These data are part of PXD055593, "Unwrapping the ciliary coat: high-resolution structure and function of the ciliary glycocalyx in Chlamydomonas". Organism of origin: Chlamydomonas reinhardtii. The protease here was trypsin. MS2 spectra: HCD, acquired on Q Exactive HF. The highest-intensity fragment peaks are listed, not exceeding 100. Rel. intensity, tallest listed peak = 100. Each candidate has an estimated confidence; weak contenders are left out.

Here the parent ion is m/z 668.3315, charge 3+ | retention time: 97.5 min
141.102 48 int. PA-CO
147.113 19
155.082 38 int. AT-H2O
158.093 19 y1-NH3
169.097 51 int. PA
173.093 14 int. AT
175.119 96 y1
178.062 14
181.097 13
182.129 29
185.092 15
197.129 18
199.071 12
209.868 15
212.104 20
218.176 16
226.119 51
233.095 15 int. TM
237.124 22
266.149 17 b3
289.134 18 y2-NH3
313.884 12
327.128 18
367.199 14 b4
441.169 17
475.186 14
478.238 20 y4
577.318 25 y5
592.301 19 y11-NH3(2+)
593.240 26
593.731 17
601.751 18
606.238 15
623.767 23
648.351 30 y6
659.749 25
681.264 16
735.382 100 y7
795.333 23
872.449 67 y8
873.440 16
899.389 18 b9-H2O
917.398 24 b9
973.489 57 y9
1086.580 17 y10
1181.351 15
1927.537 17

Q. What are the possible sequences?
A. PPATYDGTNITHSAVATMR (98%)

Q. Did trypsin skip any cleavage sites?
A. No missed sites.

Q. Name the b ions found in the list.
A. b3, b4 and b9.

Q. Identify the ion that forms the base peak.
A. Ion y7 is the peak at m/z 735.382: the last 7 residues (SAVATMR), charge 1+.